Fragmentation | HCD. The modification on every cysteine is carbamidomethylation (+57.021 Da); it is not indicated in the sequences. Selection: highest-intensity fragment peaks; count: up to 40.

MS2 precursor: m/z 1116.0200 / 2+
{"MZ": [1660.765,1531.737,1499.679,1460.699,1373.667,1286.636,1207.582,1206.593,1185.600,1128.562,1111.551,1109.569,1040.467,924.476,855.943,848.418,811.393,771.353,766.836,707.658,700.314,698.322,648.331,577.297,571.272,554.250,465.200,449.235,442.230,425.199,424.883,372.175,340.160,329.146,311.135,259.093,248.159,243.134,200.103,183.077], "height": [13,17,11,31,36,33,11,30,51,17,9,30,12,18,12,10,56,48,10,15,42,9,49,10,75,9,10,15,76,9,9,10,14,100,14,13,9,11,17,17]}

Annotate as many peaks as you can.
y2: 248.159
y4: 449.235
y5: 577.297
y6: 648.331
y7: 811.393
y8: 924.476
y10: 1128.562
y12: 1286.636
y13: 1373.667
y14: 1460.699
y15: 1531.737
y16: 1660.765
b3: 329.146
b4: 442.230
b5: 571.272
b6: 700.314
b7: 771.353
b2-H2O: 183.077
b3-H2O: 311.135
b4-NH3: 425.199
b5-NH3: 554.250
internal AQ: 200.103
internal LE: 243.134
internal EE: 259.093
internal LEE: 372.175

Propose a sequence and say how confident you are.
(+42.01)-SAQLEEASSTGGFLYAQNSTK - 90%